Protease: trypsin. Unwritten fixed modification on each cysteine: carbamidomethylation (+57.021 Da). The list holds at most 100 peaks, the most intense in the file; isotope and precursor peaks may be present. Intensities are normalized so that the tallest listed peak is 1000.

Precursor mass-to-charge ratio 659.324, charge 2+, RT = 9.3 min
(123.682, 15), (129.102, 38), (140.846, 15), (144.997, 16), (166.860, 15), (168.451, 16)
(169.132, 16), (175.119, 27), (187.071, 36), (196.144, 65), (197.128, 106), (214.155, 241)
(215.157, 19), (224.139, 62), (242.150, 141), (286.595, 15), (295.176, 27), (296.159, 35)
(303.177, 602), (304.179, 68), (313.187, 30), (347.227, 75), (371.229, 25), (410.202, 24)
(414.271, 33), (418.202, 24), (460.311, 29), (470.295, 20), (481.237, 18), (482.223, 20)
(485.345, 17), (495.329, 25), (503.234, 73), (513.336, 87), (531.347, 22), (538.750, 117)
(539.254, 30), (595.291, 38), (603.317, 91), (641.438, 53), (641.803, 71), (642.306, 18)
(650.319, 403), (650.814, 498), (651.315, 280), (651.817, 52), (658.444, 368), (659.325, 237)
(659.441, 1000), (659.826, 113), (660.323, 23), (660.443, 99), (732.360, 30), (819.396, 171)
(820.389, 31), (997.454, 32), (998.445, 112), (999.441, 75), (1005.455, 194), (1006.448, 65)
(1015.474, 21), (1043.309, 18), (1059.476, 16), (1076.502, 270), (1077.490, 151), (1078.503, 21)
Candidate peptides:
* QLAGESEGKDQR (confidence 99%)
Formula: C52H88N18O22
Cleavages seen: 9 of 11
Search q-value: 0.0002
Neutral mass: 1316.633 Da
Assignments: 175.12 = y1, 303.18 = y2, 418.20 = y3, 603.32 = y5, 732.36 = y6, 819.40 = y7, 410.20 = y7^2, 1005.46 = y9, 503.23 = y9^2, 1076.50 = y10, 538.75 = y10^2, 595.29 = y11^2, 242.15 = b2, 313.19 = b3, 1015.47 = b10, 1059.48 = y10-NH3, 224.14 = b2-H2O, 295.18 = b3-H2O, 296.16 = b3-NH3, 481.24 = b5-H2O, 482.22 = b5-NH3, 997.45 = b10-H2O, 998.45 = b10-NH3, 214.16 = a2, 650.32 = parent-H2O^2, 650.81 = parent-NH3^2, 659.33 = parent^2, 187.07 = int. GE, 215.16 = a2 13C, 304.18 = y2 13C, 539.25 = y10^2 13C, 651.32 = parent-NH3^2 13C, 651.82 = parent-NH3^2 13C2, 659.83 = parent^2 13C, 660.32 = parent^2 13C2, 999.44 = b10-NH3 13C